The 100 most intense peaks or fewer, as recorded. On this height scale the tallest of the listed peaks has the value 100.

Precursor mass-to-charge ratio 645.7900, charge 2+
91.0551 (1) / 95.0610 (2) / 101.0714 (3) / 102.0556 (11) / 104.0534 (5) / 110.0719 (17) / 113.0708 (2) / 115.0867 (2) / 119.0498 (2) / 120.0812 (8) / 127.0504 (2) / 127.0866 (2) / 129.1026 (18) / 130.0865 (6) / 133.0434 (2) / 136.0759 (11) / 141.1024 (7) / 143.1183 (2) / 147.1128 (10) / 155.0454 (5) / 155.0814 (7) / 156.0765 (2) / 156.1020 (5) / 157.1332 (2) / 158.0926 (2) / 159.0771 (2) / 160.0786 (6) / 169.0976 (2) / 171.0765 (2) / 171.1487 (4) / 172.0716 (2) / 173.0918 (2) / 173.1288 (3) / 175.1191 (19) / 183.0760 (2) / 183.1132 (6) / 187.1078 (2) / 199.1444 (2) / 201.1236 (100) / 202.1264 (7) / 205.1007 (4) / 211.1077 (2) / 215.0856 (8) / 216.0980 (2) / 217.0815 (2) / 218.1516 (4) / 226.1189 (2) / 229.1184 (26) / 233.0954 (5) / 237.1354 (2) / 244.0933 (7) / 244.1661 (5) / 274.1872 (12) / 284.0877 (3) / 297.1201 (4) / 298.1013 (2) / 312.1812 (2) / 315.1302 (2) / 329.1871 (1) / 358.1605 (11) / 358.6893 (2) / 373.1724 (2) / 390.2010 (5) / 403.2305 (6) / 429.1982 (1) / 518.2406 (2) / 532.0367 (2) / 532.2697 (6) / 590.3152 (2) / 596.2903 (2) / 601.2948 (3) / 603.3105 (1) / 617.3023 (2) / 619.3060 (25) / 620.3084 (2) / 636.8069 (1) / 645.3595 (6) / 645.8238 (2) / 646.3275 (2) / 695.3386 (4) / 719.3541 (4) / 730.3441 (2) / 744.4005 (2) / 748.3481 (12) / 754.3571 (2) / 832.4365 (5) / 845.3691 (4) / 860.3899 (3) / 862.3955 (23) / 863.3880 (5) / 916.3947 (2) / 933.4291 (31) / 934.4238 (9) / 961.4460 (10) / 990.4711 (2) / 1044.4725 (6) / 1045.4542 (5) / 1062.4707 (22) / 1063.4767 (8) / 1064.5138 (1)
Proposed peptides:
* N(+0.98)IEANESEEVR | 0.90
Modified residues: deamidation on N1
Theoretical neutral mass: 1289.5735 Da
Precursor error: -6.3 ppm
Intensity explained: 56%
Assignments: 102.0556 (E immonium) | 158.0926 (y1-NH3) | 175.1191 (y1) | 201.1236 (a2) | 202.1264 (a2 isotope) | 211.1077 (b2-H2O) | 216.0980 (internal NE-CO) | 217.0815 (internal ES) | 229.1184 (b2) | 244.0933 (internal NE) | 274.1872 (y2) | 297.1201 (internal EAN-H2O) | 315.1302 (internal EAN) | 358.1605 (b3) | 403.2305 (y3) | 429.1982 (b4) | 532.2697 (y4) | 601.2948 (y5-H2O) | 619.3060 (y5) | 620.3084 (y5 isotope) | 730.3441 (y6-H2O) | 748.3481 (y6) | 845.3691 (y7-NH3) | 862.3955 (y7) | 916.3947 (y8-NH3) | 933.4291 (y8) | 1062.4707 (y9) | 1063.4767 (y9 isotope)

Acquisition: Origin (species): Homo sapiens. The sample: material: colon mucosa biopsy (sigmoid); clinical group: healthy control; method: nanoLC C18, Q Exactive Plus, positive DDA, label-free. The spectra were recorded with HCD fragmentation.